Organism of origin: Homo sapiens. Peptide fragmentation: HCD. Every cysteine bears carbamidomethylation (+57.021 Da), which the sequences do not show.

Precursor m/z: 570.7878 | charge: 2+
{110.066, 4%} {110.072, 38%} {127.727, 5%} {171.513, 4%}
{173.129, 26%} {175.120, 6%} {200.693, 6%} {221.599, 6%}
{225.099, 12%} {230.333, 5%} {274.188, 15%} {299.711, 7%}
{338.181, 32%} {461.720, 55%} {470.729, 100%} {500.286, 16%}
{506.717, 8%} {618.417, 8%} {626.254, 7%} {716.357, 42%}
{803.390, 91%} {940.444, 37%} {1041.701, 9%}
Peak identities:
y1 +R	175.120
y2 +V	274.188
y4 +PE	500.286
y6 +SE	716.357
y7 +S	803.390
y8 +H	940.444
y8²⁺	470.729
b3 +TVH	338.181
y8-H2O²⁺	461.720
a2	173.129
internal HS	225.099
Imm-H	110.072
Top candidate: TVHSSEPEVR
Match confidence: 99%
Modifications: none
Calculated monoisotopic mass: 1139.5571 Da
Mass error: +3.5 ppm